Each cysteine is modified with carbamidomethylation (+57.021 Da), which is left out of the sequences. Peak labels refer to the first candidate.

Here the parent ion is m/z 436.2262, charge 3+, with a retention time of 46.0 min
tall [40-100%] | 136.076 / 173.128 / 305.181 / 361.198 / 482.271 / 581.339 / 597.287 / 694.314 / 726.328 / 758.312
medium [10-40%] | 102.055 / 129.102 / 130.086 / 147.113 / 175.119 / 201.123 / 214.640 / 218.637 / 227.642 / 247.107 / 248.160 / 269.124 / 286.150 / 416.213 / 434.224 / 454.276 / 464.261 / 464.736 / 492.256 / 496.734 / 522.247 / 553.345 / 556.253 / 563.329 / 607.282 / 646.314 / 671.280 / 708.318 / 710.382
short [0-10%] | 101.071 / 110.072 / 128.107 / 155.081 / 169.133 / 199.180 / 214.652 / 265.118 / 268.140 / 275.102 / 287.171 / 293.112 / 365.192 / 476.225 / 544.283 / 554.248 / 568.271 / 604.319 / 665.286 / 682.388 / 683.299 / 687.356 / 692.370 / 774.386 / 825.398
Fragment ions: 102.055 a1, 129.102 y1-H2O, 130.086 y1-NH3, 136.076 Imm-Y, 147.113 y1, 248.160 y2, 265.118 int EY-CO, 268.140 b2-H2O, 269.124 b2-NH3, 275.102 int EY-H2O, 286.150 b2, 287.171 y3-H2O, 293.112 int EY, 305.181 y3, 365.192 b3-H2O, 416.213 y4-H2O, 434.224 y4, 454.276 a4, 464.261 b4-H2O, 482.271 b4, 553.345 a5, 563.329 b5-H2O, 581.339 b5, 597.287 y5, 682.388 a6, 692.370 b6-H2O, 708.318 y6-H2O, 710.382 b6, 726.328 y6, 825.398 y7
Proposed sequence: ERPVVEYEGTK
ID confidence: 0.99
Calculated mass: 1305.6565 Da
Intensity explained: 53%
Backbone bonds with an ion: 8 of 10
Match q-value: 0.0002
Measured neutral mass: 1305.657 Da
Order taken from the database: E1-R2, P3-V4

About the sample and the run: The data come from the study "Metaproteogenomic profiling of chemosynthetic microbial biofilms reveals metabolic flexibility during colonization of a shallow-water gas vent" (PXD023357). Experimental condition: organism: microbial mat metagenome (Epsilon- and Gammaproteobacteria); material: filamentous microbial biofilm; setting: shallow-water marine gas vent, about 3 m depth; extract: total protein, Laemmli buffer and urea, in-gel trypsin digest; method: label-free nanoLC-MS/MS, C18, Q Exactive HF, data-dependent acquisition. The digestion used trypsin.